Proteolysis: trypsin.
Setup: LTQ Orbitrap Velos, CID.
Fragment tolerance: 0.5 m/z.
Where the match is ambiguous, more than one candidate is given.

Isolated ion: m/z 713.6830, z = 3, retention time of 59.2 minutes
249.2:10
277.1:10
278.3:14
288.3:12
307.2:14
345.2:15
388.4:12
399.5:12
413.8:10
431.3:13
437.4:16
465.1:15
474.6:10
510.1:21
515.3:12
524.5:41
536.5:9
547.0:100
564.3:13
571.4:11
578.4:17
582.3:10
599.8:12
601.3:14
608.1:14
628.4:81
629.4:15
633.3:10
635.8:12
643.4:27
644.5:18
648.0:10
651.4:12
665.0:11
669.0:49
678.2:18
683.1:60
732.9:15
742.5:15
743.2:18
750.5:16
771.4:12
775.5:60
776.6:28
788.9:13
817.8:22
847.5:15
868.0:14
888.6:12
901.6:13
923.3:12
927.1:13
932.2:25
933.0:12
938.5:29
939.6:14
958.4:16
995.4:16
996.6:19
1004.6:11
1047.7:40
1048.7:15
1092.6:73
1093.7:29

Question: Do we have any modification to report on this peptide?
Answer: Yes, list oxidation on M6.

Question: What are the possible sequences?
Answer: LYQGKM(+15.99)YFPGYFPNELR 99%

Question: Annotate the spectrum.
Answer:
249.2,a2
277.1,b2
288.3,y2
388.4,y6²⁺
515.3,b8-H2O²⁺
524.5,b8²⁺
547.0,y9²⁺
601.3,b10²⁺
628.4,y5
629.4,y5 M+1
683.1,b11²⁺
775.5,y6 or y12²⁺
868.0,y14²⁺
932.2,y15²⁺
938.5,y7
939.6,y7 M+1
1047.7,b8
1048.7,b8 M+1
1092.6,y9
1093.7,y9 M+1

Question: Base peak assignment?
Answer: m/z 547.0 = y9²⁺; the last 9 residues (PGYFPNELR), charge 2+.

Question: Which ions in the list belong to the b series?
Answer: b2, b8, b10 and b11.

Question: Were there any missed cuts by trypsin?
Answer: The peptide has 1, after K5.